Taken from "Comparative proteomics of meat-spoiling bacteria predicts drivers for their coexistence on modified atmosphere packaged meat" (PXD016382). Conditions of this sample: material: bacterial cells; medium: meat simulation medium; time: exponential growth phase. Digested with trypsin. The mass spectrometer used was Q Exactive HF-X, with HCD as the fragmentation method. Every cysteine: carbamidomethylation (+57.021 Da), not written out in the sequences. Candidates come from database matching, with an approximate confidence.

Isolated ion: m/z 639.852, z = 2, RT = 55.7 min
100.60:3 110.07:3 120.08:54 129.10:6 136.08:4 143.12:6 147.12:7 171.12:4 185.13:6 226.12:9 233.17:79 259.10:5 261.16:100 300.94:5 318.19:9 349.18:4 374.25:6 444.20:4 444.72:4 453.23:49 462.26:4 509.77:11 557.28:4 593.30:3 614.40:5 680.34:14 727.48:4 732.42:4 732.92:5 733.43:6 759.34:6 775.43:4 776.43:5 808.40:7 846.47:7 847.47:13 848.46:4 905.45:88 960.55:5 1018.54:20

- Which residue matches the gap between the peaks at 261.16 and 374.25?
  Here the gap is 113.09, a match for leucine or isoleucine (L/I) with its residue mass of 113.08.

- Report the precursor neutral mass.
  With 1.00728 as the proton mass, (m/z − 1.00728) × 2 = 1277.689 Da.

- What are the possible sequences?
  FLLPQSMLSDK (99%)

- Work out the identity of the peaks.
  m/z 147.12: y_1
m/z 349.18: y_3
m/z 462.26: y_4
m/z 593.30: y_5
m/z 680.34: y_6
m/z 808.40: y_7
m/z 905.45: y_8
m/z 453.23: y_8(2+)
m/z 1018.54: y_9
m/z 509.77: y_9(2+)
m/z 261.16: b_2
m/z 374.25: b_3
m/z 129.10: y_1-H2O
m/z 444.72: y_8-NH3(2+)
m/z 233.17: a_2
m/z 226.12: int(PQ)
m/z 444.20: int(PQSM)
m/z 557.28: int(PQSML)
m/z 120.08: imm(F)

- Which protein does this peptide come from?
  Predicted transcriptional regulator (BTBSAS_20280, A0A1D2KE12, Brochothrix thermosphacta), residues 115 to 125.